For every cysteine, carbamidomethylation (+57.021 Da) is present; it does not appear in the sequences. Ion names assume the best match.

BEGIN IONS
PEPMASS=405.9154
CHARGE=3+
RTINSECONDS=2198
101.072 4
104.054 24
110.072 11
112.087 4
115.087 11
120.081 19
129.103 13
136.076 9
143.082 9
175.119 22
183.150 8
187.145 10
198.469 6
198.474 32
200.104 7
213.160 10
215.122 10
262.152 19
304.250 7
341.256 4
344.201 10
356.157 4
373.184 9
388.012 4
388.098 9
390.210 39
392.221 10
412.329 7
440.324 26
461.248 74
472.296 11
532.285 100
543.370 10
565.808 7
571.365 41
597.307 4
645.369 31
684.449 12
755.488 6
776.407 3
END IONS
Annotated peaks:
101.072  imm(Q)
104.054  imm(M)
112.087  imm(R-NH3)
115.087  internal AA-CO
143.082  internal AA
175.119  y1
200.104  internal AQ
213.160  internal VL
262.152  y2
341.256  b3
344.201  internal LVM
373.184  y3-NH3
390.210  y3
412.329  a4
440.324  b4
461.248  y4
532.285  y5
543.370  a5
571.365  b5
645.369  y6
684.449  b6
755.488  b7
776.407  y7
Match: KVLVMLAAQSR
Posterior probability: 0.99
Next best: n/a
Modifications: none | Elemental formula: C53H98N16O14S | Calculated mass: 1214.7169 Da | Error: +6.1 ppm | Intensity explained: 74% | Bonds covered: 8 of 10 | Protein: FAST kinase domain-containing protein 4 (TBRG4, Q969Z0) | Position in protein: 260-270 | Organism: Homo sapiens | Measured neutral mass: 1214.724 Da | Residues whose order the peaks leave open: K1-L3

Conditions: The analysed material came from Homo sapiens. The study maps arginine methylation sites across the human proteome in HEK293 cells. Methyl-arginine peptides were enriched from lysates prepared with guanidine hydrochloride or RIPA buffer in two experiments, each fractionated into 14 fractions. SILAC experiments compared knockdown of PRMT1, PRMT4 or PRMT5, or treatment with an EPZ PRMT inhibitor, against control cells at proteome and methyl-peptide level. Sample details: strain: HEK293; material: cells; fraction: 14. The peptides result from digestion with trypsin. Ion dissociation was performed by HCD.